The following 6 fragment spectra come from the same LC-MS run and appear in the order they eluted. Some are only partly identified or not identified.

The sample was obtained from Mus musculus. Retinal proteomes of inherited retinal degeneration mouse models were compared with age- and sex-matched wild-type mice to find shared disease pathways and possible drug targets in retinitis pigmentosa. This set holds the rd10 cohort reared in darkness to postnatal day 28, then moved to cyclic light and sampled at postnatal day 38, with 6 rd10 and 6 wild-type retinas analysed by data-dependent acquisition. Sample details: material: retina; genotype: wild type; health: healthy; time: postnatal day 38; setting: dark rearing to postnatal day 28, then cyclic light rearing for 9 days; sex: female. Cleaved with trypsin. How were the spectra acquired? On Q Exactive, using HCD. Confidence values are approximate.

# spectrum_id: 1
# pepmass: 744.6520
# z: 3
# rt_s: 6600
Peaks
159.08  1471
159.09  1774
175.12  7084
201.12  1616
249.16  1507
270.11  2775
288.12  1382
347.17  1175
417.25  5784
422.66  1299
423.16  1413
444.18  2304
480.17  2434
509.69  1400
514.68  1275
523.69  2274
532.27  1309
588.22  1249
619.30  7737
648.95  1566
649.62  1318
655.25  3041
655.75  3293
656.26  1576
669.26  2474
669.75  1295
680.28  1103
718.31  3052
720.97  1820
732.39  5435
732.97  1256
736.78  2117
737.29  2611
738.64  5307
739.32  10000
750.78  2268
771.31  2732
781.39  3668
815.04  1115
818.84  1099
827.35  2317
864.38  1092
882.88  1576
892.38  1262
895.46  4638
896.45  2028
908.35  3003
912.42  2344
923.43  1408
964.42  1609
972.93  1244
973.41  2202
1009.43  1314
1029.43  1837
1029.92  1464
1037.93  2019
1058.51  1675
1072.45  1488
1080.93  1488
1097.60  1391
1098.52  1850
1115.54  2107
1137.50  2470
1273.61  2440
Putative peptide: ASEYQLNDSAGYYLSDLER with a calcium ion in place of two protons (+37.947 Da) (unlocalised), 90%
Protein: Guanine nucleotide-binding protein G(t) subunit alpha-1 (Gnat1, P20612); Residues: 139-157
Annotated peaks: 159.08 b2, 175.12 y1, 201.12 internal LS, 270.11 b3-H2O, 288.12 b3, 417.25 y3, 532.27 y4, 619.30 y5, 648.95 y16+++, 720.97 y18+++, 732.39 y6, 738.64 prec-H2O+++, 818.84 y14-NH3++, 827.35 y14++, 882.88 y15-NH3++, 895.46 y7, 964.42 y16-NH3++, 972.93 y16++, 1058.51 y8, 1072.45 y18-NH3++, 1080.93 y18++, 1098.52 y9-NH3, 1115.54 y9, 1273.61 y11

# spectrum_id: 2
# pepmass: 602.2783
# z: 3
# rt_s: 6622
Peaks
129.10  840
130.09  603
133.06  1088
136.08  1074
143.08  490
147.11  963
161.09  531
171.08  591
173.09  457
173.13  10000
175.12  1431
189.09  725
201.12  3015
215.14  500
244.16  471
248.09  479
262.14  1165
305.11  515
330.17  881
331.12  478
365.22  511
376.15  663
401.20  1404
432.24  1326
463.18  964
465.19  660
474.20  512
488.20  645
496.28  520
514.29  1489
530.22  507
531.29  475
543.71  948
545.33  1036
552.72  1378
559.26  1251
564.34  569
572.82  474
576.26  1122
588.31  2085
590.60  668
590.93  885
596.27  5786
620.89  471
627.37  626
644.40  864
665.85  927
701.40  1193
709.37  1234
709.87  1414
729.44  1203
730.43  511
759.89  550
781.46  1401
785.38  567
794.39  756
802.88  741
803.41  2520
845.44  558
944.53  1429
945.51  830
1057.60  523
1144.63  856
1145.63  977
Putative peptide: EAFQNAYLELGGLGER with a calcium ion in place of two protons (+37.947 Da); the site is not settled, 40%
Annotated peaks: 136.08 immonium Y, 173.09 a2, 175.12 y1, 531.29 y5, 559.26 y15+++, 588.31 y6, 596.27 prec-H2O+++, 701.40 y7, 802.88 y14++

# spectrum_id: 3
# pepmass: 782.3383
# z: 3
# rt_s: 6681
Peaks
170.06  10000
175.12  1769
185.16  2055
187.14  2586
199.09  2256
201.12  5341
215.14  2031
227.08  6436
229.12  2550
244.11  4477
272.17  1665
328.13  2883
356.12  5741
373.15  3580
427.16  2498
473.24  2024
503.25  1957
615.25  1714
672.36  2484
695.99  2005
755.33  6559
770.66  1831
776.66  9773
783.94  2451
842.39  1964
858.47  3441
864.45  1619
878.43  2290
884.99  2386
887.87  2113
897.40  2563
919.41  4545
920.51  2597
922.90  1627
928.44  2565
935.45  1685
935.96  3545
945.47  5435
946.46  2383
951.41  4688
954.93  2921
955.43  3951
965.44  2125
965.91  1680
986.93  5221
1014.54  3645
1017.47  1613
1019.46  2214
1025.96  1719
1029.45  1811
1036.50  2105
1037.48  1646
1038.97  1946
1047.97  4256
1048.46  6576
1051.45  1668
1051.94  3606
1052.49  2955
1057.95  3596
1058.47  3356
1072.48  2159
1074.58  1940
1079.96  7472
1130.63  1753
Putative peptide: WGEAGAEYVVESTGVFTTM[+15.9949]EK, carrying a calcium ion in place of two protons (+37.947 Da) at an undetermined site, 40%
Annotated peaks: 244.11 b2, 373.15 b3, 755.33 y6-NH3, 776.66 prec-NH3+++, 864.45 y8-CH4SO, 919.41 y17-CH4SO++, 922.90 y16++, 928.44 y8, 951.41 y17++, 954.93 y18-CH4SO++, 955.43 y18-CH4SO++ 13C, 986.93 y18++, 1019.46 y19-CH4SO++, 1047.97 y20-CH4SO++, 1051.45 y19++, 1051.94 y19++ 13C, 1079.96 y20++

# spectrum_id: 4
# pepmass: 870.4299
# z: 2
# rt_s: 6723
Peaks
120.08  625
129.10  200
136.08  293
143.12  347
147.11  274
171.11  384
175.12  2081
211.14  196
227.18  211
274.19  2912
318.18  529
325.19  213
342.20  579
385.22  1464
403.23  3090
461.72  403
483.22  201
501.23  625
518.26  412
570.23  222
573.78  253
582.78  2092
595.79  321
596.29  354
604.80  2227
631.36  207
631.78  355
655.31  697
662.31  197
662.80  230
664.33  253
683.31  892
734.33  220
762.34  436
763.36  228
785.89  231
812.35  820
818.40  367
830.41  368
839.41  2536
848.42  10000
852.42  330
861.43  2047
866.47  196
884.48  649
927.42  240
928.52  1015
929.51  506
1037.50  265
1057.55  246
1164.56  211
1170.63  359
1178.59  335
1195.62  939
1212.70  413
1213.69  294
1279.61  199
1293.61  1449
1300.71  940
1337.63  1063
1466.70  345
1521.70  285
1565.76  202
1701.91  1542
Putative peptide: AVFVDLEPTVIDEVR and a calcium ion in place of two protons (+37.947 Da), position not fixed by the fragments, 90%
Annotated peaks: 120.08 immonium F, 143.12 a2, 171.11 b2, 175.12 y1, 274.19 y2, 318.18 b3, 385.22 y3-H2O, 403.23 y3, 501.23 y4-NH3, 518.26 y4, 570.23 b5, 655.31 a6, 662.31 y11++, 683.31 b6, 812.35 b7, 861.43 prec-H2O++, 928.52 y8, 1057.55 y9, 1170.63 y10, 1337.63 b12, 1466.70 b13, 1565.76 b14

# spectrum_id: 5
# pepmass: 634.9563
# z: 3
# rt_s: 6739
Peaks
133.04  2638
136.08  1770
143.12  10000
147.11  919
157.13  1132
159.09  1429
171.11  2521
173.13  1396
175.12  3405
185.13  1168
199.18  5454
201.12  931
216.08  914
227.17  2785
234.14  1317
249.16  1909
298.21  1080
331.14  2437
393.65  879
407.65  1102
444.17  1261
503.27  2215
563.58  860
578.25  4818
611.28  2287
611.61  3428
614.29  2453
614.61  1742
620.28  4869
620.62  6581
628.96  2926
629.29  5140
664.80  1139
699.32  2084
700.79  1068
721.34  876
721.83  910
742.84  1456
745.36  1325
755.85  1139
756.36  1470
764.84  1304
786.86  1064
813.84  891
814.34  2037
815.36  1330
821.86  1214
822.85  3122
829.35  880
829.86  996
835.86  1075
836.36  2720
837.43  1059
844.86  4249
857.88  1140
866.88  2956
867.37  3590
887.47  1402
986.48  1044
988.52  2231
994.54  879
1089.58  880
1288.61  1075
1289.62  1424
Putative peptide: no confident match

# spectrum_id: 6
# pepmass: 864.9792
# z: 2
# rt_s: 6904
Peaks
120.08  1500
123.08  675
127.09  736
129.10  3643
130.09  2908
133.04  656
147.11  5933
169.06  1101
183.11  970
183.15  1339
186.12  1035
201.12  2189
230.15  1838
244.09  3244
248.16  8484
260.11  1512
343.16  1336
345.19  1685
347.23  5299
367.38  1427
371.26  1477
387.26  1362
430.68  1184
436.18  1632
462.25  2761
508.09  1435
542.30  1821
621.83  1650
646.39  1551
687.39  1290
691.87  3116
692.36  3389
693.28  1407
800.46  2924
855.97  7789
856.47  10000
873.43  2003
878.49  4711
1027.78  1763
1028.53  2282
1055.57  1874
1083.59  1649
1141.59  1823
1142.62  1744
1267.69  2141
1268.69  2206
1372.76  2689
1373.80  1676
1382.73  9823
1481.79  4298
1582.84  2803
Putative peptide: unidentified